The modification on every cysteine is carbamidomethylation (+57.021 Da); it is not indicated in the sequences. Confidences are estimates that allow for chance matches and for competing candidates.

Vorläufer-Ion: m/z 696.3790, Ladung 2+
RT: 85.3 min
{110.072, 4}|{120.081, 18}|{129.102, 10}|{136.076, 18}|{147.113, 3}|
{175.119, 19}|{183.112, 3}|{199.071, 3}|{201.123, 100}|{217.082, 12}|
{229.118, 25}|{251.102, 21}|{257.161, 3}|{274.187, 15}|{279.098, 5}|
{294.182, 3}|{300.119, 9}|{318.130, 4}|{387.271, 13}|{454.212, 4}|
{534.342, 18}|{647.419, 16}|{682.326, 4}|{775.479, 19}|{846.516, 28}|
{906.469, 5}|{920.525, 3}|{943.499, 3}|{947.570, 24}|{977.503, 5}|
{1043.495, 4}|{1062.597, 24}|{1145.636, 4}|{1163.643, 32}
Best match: DITDTAQLFIVR (prob. 99%)
Monoisotopic mass: 1390.7456 Da
Explained intensity: 80%
Cleavages seen: 10 of 11
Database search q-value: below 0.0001
Source protein: Uncharacterized protein (A0A3Q7FU21)
Protein positions: 91-102
Residues the ladder does not order: D1-I2
Ion assignments: {"imm. F": 120.081, "y1": 175.119, "int(TD-H2O)": 199.071, "a2": 201.123, "int(TD)": 217.082, "b2": 229.118, "y2-NH3": 257.161, "y2": 274.187, "int(TDT-H2O)": 300.119, "int(TDT)": 318.130, "y3": 387.271, "y4": 534.342, "y5": 647.419, "y6": 775.479, "y7": 846.516, "y8": 947.570, "y9": 1062.597, "y10-H2O": 1145.636, "y10": 1163.643}

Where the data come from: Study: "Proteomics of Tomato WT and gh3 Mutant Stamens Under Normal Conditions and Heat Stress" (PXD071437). The sample originates from Solanum lycopersicum. Proteomes of tomato Micro-Tom wild type and gh3 mutant stamens are compared. Stamens from 10 mm buds were sampled under normal conditions and after 5 days of heat stress. The design tests genotype and heat effects. The sample: strain: Micro-Tom; material: stamens from 10 mm floral buds. Protease used: trypsin. Spectra from Q Exactive.